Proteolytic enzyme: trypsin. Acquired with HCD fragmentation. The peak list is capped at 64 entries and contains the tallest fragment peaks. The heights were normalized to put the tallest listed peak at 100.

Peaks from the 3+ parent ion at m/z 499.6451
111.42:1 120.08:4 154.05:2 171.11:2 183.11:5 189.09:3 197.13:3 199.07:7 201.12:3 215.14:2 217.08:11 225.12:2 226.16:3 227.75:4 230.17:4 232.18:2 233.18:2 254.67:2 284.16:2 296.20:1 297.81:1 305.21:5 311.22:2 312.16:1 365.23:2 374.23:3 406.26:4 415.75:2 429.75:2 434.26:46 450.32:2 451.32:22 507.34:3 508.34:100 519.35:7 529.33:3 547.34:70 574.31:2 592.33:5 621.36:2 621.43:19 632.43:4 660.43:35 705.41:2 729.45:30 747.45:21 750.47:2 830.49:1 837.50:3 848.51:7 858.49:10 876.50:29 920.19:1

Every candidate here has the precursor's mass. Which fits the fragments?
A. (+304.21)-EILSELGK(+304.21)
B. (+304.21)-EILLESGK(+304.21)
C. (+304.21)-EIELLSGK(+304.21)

Answer: A
Series b and y, matched ions: 13 for A, 8 for B and 6 for C.

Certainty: 0.99
Fragment annotation:
171.11	LG internal
183.11	LS-H2O internal
189.09	SE-CO internal
199.07	SE-H2O internal
201.12	LS internal
217.08	SE internal
226.16	y_1^2
254.67	y_2^2
305.21	whole tag
311.22	y_3^2
406.26	a_1
434.26	b_1
451.32	y_1
508.34	y_2
519.35	a_2
529.33	b_2-H2O
547.34	b_2
621.43	y_3
632.43	a_3
660.43	b_3
729.45	b_4-H2O
747.45	b_4
750.47	y_4
837.50	y_5
848.51	a_5
858.49	b_5-H2O
876.50	b_5